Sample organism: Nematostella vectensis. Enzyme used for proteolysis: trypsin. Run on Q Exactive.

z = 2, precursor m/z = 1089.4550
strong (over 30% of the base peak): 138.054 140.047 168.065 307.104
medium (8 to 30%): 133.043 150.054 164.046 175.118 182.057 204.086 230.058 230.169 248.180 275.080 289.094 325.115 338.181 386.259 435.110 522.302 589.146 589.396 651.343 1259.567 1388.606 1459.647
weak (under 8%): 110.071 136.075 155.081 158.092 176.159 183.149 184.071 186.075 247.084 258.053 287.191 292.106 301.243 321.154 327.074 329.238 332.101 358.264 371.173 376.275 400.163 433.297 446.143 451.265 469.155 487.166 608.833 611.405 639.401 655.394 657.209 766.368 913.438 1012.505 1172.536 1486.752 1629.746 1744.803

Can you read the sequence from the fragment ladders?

Precursor: m/z 1089.4550; charge: 2+; neutral mass: 2176.895 Da.

Reading from the C-terminal end, the y series starts at water plus a proton (19.018):
y1 175.118: +156.100 = R
y2 338.181: +163.063 = Y
y3 451.265: +113.084 = L/I
y4 522.302: +71.037 = A
y5 651.343: +129.041 = E
y6 766.368: +115.025 = D
y7 913.438: +147.070 = F
y8 1012.505: +99.067 = V
y9 1172.536: +160.031 = C(+57.02)
y10 1259.567: +87.031 = S
y11 1388.606: +129.039 = E
y12 1459.647: +71.041 = A
y14 1629.746: +170.099 = a gap that fits A + V, or G + L/I (order open)
From: last y ion; to: whole peptide (MH+); difference: 548.16 = a gap that this step does not resolve

With a proton (1.007) as the starting point, the b ladder from the N-terminus reads:
b2 275.080: +274.073 = a gap that fits C(+57.02) + N (order open)
b3 435.110: +160.030 = C(+57.02)

Between the cleavages of b 435.110 and y 1629.746, by the precursor mass: 114.05 = N

Putting the steps together: (274.073 Da)C[Carbamidomethyl]N(170.099 Da)AESC[Carbamidomethyl]VFDEALYR. This is not a full sequence. Mass does not tell L from I, so L stands for either.

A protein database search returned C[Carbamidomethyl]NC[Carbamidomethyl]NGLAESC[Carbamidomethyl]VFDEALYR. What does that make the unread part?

274.073 Da is C[Carbamidomethyl]N, whose residues add up to 274.074.
170.099 Da is GL, whose residues add up to 170.106.
Its calculated mass is 2176.898 Da, and the precursor gives 2176.895.

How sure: 99%
Peak identities:
ion	m/z
a1	133.043
imm(Y)	136.075
y1-NH3	158.092
y1	175.118
a2	247.084
b2-NH3	258.053
b2	275.080
y2-NH3	321.154
int(C[Carbamidomethyl]NG)	332.101
y2	338.181
b3	435.110
int(NC[Carbamidomethyl]NG)	446.143
y3	451.265
y4	522.302
b5-NH3	589.146
y5	651.343
y6	766.368
y7	913.438
y8	1012.505
y9	1172.536
y10	1259.567
y11	1388.606
y12	1459.647
y14	1629.746